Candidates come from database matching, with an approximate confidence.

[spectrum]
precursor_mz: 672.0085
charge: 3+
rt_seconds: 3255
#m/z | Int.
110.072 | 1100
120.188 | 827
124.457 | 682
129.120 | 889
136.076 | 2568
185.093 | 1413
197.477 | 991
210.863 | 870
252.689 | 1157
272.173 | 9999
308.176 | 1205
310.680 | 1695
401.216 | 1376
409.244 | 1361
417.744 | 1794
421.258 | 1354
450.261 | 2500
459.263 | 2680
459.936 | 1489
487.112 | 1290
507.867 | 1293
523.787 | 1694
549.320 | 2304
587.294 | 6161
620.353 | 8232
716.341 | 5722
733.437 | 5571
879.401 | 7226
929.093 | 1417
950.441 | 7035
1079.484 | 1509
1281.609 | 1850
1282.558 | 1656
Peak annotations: 272.173 = y2 +PR, 401.216 = y3 +E, 587.294 = y4 +W, 716.341 = y5 +E, 879.401 = y6 +Y, 950.441 = y7 +A, 1079.484 = y8 +E, 308.176 = b3 +HGI, 421.258 = b4 +L, 549.320 = b5 +Q, 620.353 = b6 +A, 310.680 = b6^2+, 733.437 = b7 +L, 417.744 = b8^2+ +T, 459.263 = b9-18^2+, 523.787 = b10-18^2+, 110.072 = imm(H), 136.076 = imm(Y)
Leading candidate: HGILQALTTEAYEWEPR - almost certain, 99%
Chemical formula: C91H136N24O28
Monoisotopic mass: 2012.9956 Da
Mass error: +4.0 ppm
Share of listed intensity explained: 78%
Bonds covered: 13 of 16
Source protein: ELMO domain-containing protein 3 (ELMOD3, Q96FG2)
Location: 50-66
Organism: Homo sapiens

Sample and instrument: Organism of origin: Homo sapiens. Fragmentation technique: HCD.